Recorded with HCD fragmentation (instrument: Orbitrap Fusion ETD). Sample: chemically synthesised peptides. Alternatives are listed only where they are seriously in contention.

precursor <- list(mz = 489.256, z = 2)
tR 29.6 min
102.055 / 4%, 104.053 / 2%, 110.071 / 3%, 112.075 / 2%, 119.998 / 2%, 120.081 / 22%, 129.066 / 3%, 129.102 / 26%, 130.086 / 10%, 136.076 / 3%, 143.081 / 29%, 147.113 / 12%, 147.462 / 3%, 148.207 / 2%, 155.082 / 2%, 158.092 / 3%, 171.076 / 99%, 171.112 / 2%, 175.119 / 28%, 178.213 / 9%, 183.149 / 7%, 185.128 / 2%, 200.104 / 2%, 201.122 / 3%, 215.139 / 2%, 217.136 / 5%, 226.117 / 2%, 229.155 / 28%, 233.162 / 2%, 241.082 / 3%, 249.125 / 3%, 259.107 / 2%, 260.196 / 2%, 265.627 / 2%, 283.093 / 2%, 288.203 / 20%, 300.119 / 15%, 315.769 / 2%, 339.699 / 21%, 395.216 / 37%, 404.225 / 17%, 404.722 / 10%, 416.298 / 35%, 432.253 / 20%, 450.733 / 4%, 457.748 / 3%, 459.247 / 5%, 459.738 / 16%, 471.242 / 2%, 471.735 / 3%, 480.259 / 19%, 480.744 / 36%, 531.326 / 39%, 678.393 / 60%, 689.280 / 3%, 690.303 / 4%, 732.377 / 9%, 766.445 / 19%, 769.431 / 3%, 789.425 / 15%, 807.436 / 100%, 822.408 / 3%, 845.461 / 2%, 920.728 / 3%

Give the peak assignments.
175.119 y1 +R; 288.203 y2 +L; 416.298 y3 +K; 531.326 y4 +D; 678.393 y5 +F; 339.699 y5(2+); 807.436 y6 +E; 404.225 y6(2+); 171.076 b1 +[+42.0106]-Q; 300.119 b2 +E; 690.303 b5 +FDK; 158.092 y1-NH3; 789.425 y6-H2O; 395.216 y6-H2O(2+); 283.093 b2-NH3; 143.081 a1; 480.744 p-NH3(2+); 102.055 imm. E; 120.081 imm. F

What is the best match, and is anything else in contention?
[+42.0106]-QEFDKLR
Confidence: 0.90
Runners-up: none in contention

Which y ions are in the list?
y1, y2, y3, y4, y5 and y6.

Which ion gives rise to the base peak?
m/z 807.436 is labelled y6, which refers to the last 6 residues (EFDKLR), charge 1+.

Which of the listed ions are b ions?
b1, b2 and b5.

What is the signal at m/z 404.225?
mz=404.225; ion=y6(2+); description=the last 6 residues (EFDKLR), charge 2+